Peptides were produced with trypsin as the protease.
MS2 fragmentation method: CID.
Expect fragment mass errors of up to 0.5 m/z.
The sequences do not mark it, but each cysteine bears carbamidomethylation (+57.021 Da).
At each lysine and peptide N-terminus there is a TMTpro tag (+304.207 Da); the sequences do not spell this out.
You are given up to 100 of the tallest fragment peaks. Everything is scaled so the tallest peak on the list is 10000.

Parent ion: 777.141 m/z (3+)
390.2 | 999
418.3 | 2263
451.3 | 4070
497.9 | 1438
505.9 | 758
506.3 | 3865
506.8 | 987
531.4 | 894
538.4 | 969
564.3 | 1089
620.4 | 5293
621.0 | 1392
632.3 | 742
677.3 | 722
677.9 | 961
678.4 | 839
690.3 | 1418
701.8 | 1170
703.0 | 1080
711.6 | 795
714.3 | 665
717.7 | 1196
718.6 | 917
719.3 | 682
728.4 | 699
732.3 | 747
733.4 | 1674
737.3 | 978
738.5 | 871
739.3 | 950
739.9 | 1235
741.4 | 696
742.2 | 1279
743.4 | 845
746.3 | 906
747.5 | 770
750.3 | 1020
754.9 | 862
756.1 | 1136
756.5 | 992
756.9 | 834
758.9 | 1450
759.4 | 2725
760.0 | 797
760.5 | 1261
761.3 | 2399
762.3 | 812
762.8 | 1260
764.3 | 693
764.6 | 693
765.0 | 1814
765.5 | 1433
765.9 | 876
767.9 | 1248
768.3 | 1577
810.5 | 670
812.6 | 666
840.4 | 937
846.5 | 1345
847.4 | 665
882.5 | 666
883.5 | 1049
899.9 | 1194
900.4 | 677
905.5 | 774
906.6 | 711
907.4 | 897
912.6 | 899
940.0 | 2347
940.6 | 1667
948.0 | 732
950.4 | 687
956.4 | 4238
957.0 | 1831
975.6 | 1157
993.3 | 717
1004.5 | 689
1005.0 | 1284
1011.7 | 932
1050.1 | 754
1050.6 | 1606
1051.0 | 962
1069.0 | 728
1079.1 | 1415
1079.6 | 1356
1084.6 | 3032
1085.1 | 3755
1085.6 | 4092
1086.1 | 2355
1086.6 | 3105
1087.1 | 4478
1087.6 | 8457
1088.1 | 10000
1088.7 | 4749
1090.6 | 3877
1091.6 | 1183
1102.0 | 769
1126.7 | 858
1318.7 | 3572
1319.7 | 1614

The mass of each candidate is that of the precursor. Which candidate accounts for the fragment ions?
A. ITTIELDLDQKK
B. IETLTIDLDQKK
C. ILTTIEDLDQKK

C, namely ILTTIEDLDQKK. Counting the matched b and y ions gives 15 for A, 15 for B and 20 for C.

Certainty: 0.99
Fragment assignments:
| m/z | ion |
|---|---|
| 451.3 | y1 |
| 883.5 | y2 |
| 1011.7 | y3 |
| 506.3 | y3^2 |
| 1126.7 | y4 |
| 620.4 | y5^2 |
| 677.9 | y6^2 |
| 899.9 | y10^2 |
| 956.4 | y11^2 |
| 418.3 | b1 |
| 531.4 | b2 |
| 632.3 | b3 |
| 846.5 | b5 |
| 975.6 | b6 |
| 1090.6 | b7 |
| 1318.7 | b9 |
| 940.0 | b11^2 |
| 390.2 | a1 |
| 733.4 | b4 or y7-H2O^2 |
| 847.4 | b5 M+1 |
| 1091.6 | b7 M+1 |
| 1319.7 | b9 M+1 |